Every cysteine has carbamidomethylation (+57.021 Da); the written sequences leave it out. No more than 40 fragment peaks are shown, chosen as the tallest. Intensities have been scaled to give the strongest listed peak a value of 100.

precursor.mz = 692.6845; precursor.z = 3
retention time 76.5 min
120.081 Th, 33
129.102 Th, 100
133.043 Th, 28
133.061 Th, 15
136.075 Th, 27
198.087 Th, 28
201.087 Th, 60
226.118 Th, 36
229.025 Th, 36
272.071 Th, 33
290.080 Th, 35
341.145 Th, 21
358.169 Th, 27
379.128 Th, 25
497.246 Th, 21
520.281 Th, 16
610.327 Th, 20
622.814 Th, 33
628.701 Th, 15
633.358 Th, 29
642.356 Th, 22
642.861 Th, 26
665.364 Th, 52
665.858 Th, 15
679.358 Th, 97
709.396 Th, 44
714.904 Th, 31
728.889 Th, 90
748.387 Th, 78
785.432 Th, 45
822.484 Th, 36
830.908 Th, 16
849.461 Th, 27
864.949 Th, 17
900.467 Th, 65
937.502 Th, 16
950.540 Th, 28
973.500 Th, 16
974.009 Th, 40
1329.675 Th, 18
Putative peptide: KDYIIDPRENIVIQCEA
Match probability: 99%
Could also be: none
Modifications: only the fixed ones
Molecular formula: C90H146N24O30S
Calculated mass: 2075.0357 Da
Mass error: -2.0 ppm
Cleavages seen: 8 of 16
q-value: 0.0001
Protein: Neuronal cell adhesion molecule (NRCAM, Q92823)
Organism: Homo sapiens
Neutral mass: 2075.032 Da
Stretches of unproven order: K1-I4, P7-N10, C15-A17
Peak annotations:
120.081 Th, 33 ?
129.102 Th, 100 ?
133.043 Th, 28 imm. C(cam)
133.061 Th, 15 ?
136.075 Th, 27 imm. Y
198.087 Th, 28 ?
201.087 Th, 60 y2-H2O
226.118 Th, 36 b2-H2O
229.025 Th, 36 ?
272.071 Th, 33 ?
290.080 Th, 35 ?
341.145 Th, 21 ?
358.169 Th, 27 ?
379.128 Th, 25 y3
497.246 Th, 21 int. PREN
520.281 Th, 16 b4
610.327 Th, 20 int. PRENI
622.814 Th, 33 b10²⁺
628.701 Th, 15 ?
633.358 Th, 29 b5
642.356 Th, 22 ?
642.861 Th, 26 ?
665.364 Th, 52 ?
665.858 Th, 15 ?
679.358 Th, 97 b11²⁺
709.396 Th, 44 int. PRENIV
714.904 Th, 31 ?
728.889 Th, 90 b12²⁺
748.387 Th, 78 b6
785.432 Th, 45 b13²⁺
822.484 Th, 36 ?
830.908 Th, 16 ?
849.461 Th, 27 b14²⁺
864.949 Th, 17 ?
900.467 Th, 65 ?
937.502 Th, 16 ?
950.540 Th, 28 ?
973.500 Th, 16 ?
974.009 Th, 40 ?
1329.675 Th, 18 ?

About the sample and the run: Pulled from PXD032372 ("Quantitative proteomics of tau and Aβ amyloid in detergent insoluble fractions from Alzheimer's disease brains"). Organism: Homo sapiens. Conditions of this sample: material: frontal cortex; clinical group: Alzheimer's disease. The digesting enzyme was Lys-N. Acquired on Orbitrap Eclipse with HCD.